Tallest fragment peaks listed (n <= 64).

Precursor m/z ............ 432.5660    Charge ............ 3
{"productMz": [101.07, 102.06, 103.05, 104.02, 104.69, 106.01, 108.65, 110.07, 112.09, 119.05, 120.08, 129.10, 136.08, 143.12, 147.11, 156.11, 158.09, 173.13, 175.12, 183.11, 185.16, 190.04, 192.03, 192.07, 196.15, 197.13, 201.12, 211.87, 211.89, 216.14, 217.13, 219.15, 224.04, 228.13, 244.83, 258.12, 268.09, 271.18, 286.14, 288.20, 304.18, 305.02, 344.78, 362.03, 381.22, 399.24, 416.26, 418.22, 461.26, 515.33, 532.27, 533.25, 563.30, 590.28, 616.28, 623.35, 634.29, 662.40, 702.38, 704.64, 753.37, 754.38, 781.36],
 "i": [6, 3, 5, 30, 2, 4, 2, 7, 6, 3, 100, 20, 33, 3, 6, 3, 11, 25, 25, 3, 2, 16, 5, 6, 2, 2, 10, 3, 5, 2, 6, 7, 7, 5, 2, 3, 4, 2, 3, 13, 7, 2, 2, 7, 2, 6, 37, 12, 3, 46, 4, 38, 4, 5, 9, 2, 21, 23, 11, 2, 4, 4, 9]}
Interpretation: RFNDTFVQIR, 99%
PTMs: none
Matched intensity: 58%
Backbone bonds with an ion: 8 of 9
From protein: Chromosome partition protein Smc (smc, P51834)
Protein positions: 1032-1041
Organism: Bacillus subtilis
Measured neutral mass: 1294.676 Da
Peak identities:
101.07 Q immonium
112.09 R-NH3 immonium
120.08 F immonium
158.09 y1-NH3
175.12 y1
228.13 internal-VQ
258.12 b4-H2O++
271.18 y2-NH3
288.20 y2
304.18 b2
399.24 y3-NH3
416.26 y3
418.22 b3
515.33 y4
533.25 b4
616.28 b5-H2O
634.29 b5
662.40 y5
753.37 a6
781.36 b6

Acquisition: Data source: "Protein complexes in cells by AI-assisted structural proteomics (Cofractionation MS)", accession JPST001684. Sample: Bacillus subtilis subsp. subtilis str. 168. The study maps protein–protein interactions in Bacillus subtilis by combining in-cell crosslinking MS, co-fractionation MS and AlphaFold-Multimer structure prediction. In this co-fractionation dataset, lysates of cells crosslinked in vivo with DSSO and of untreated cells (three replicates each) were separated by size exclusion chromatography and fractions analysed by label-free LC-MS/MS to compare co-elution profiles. Conditions of this sample: strain: 168. enzyme=trypsin. The mass spectrometer used for acquisition was Q Exactive.